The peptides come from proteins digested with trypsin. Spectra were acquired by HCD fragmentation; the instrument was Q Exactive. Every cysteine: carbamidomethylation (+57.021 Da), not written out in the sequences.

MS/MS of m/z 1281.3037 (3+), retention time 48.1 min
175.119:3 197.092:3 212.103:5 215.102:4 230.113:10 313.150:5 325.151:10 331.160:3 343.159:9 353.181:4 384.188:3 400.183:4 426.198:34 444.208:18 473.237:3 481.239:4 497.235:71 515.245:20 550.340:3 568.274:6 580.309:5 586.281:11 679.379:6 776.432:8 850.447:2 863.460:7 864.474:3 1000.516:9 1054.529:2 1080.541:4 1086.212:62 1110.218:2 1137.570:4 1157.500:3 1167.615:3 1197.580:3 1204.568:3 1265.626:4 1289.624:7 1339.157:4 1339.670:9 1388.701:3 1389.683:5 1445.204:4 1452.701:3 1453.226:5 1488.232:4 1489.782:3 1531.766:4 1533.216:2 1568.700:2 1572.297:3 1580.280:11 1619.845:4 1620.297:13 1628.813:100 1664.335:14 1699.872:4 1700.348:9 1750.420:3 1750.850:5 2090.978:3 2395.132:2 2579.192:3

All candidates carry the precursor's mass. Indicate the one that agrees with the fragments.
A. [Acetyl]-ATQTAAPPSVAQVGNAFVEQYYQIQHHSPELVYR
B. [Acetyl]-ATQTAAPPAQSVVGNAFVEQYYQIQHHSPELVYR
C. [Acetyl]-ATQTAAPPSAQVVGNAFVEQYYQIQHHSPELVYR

Answer C: [Acetyl]-ATQTAAPPSAQVVGNAFVEQYYQIQHHSPELVYR. Matched b and y ion counts: 21 for A, 21 for B and 23 for C.

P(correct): 99%
What each peak is: 175.119 y1, 550.340 y4, 679.379 y5, 776.432 y6, 863.460 y7, 1000.516 y8, 1137.570 y9, 1265.626 y10, 1289.624 y21²⁺, 1339.157 y22²⁺, 1388.701 y23²⁺, 1452.701 y24²⁺, 1488.232 y25²⁺, 1531.766 y26²⁺, 1580.280 y27²⁺, 1628.813 y28²⁺, 1664.335 y29²⁺, 1699.872 y30²⁺, 215.102 b2, 343.159 b3, 444.208 b4, 515.245 b5, 586.281 b6, 1620.297 y28-NH3²⁺, 197.092 b2-H2O, 325.151 b3-H2O, 426.198 b4-H2O, 497.235 b5-H2O, 568.274 b6-H2O, 212.103 int TQ-H2O, 230.113 int TQ, 313.150 int TQT-H2O, 331.160 int TQT, 353.181 int APPS, 384.188 int PSAQ, 481.239 int PPSAQ, 580.309 int PPSAQV, 1339.670 y22²⁺ isotope